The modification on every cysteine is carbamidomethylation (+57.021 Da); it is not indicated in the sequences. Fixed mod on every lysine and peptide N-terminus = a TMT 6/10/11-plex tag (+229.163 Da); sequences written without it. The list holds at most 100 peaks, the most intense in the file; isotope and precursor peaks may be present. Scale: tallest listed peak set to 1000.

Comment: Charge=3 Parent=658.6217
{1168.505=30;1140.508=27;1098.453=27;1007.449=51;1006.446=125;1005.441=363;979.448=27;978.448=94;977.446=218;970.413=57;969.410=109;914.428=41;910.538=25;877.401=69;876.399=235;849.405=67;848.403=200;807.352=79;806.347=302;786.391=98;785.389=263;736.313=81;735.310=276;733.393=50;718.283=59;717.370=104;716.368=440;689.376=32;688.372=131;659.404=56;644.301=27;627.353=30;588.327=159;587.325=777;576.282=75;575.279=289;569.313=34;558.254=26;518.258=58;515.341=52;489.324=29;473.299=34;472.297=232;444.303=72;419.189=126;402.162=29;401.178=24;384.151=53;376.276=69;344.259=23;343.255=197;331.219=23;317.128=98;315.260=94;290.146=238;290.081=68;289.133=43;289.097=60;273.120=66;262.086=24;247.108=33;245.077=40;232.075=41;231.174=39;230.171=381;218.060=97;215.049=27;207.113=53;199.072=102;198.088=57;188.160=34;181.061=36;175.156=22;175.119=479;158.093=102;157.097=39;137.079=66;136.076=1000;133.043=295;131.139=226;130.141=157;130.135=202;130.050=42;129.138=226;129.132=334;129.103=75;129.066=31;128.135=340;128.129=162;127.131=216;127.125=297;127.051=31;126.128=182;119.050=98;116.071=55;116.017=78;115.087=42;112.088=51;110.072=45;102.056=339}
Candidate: LEDECEYACGVEDR
Probability: 99%
Theoretical neutral mass: 1972.8345 Da; Precursor mass error: +4.4 ppm; Share of listed intensity explained: 87%; Bonds covered: 13 of 13; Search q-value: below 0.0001; Neutral mass: 1972.843 Da; Stretches of unproven order: none
Peaks accounted for: 136.076 [imm Y], 587.325 [b3], 175.119 [y1], 716.368 [b4], 230.171 [whole tag], 1005.441 [b6], 128.135 [reporter ion], 102.056 [imm E], 129.132 [reporter ion], 806.347 [y7], 127.125 [reporter ion], 133.043 [imm C(cam)], 575.279 [y5], 735.310 [y6], 290.146 [y2], 876.399 [b5], 472.297 [b2], 129.138 [reporter ion], 131.139 [reporter ion], 977.446 [a6], 127.131 [reporter ion], 130.135 [reporter ion], 848.403 [a5], 343.255 [b1], 126.128 [reporter ion], 128.129 [reporter ion], 588.327 [b3 isotope], 130.141 [reporter ion], 688.372 [a4], 419.189 [y3], 1006.446 [b6 isotope], 969.410 [y8], 717.370 [b4 isotope], 158.093 [y1-NH3], 317.128 [int CGV], 218.060 [int CG], 978.448 [a6 isotope], 315.260 [a1], 736.313 [y6 isotope], 807.352 [y7 isotope], 576.282 [y5 isotope], 129.103 [int GV-CO], 444.303 [a2], 877.401 [b5 isotope], 290.081 [int EC], 849.405 [a5 isotope], 273.120 [y2-NH3], 137.079 [imm Y isotope], 289.097 [int ACG], 718.283 [y6-NH3], 518.258 [y4], 970.413 [y8 isotope], 112.088 [imm R-NH3], 1007.449 [b6 2nd isotope], 232.075 [int AC], 245.077 [int ED], 157.097 [int GV], 231.174 [whole tag isotope], 569.313 [b3-H2O], 473.299 [b2 isotope], 689.376 [a4 isotope], 1168.505 [b7], 402.162 [y3-NH3], 979.448 [a6 2nd isotope], 1098.453 [y9], 1140.508 [a7], 558.254 [y5-NH3], 401.178 [y3-H2O], 262.086 [int EC-CO], 344.259 [b1 isotope]

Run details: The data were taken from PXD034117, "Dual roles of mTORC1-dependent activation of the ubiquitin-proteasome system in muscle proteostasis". Species sampled: Mus musculus. Recorded for this sample: material: skeletal muscle. Proteins were cut into peptides with trypsin. The spectra were recorded on Q Exactive HF.